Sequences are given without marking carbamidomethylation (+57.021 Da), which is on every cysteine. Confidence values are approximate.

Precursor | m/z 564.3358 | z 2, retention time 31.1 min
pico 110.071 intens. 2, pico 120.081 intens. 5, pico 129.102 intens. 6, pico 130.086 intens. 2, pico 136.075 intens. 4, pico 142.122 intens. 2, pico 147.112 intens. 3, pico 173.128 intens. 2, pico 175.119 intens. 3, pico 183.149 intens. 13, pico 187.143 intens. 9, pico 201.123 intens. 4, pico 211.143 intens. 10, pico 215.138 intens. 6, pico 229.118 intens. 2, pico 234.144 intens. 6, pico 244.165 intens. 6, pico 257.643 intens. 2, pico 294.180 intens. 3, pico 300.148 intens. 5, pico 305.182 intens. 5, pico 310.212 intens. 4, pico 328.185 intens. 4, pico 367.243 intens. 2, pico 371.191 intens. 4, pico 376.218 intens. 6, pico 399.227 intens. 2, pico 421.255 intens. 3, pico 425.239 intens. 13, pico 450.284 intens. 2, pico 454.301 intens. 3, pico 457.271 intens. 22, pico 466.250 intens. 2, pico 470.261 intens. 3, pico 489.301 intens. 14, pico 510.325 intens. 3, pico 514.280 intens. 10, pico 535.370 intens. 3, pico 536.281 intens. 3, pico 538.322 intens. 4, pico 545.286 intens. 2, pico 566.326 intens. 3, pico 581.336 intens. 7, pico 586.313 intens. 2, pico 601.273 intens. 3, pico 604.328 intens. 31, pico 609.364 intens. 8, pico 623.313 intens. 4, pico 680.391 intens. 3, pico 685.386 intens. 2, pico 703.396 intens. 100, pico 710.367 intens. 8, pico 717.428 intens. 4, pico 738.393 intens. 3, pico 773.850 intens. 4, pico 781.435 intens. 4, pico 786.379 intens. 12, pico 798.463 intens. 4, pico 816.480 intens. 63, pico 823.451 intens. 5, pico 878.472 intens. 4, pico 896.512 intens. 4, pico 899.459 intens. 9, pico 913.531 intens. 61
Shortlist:
* ITPLVDLAASK 0.99
Formula: C51H90N12O16; Calculated monoisotopic mass: 1126.6598 Da; Intensity explained: 73%; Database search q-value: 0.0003; Source protein: Uncharacterized protein (PPAR00522_LOCUS12824, A0A7S0V0L4); Observed mass: 1126.657 Da
Identified fragments:
147.112	y1 +K
234.144	y2 +S
305.182	y3 +A
376.218	y4 +A
489.301	y5 +L
604.328	y6 +D
703.396	y7 +V
816.480	y8 +L
913.531	y9 +P
457.271	y9^2
215.138	b2 +IT
129.102	y1-H2O
130.086	y1-NH3
586.313	y6-H2O
685.386	y7-H2O
798.463	y8-H2O
896.512	y9-NH3
294.180	b3-H2O
187.143	a2
183.149	internal-PL-CO
201.123	internal-DL-CO
211.143	internal-PL
229.118	internal-DL
310.212	internal-PLV
328.185	internal-LVD
371.191	internal-DLAA
425.239	internal-PLVD
538.322	internal-PLVDL

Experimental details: The sample was taken from Polytomella sp. SAG 198.80. Sample conditions: strain: SAG 198.80; material: cells; medium: HBP medium with butyrate (1 gC/L); time: exponential growth phase. The digestion used trypsin. For these measurements the instrument was Q Exactive HF.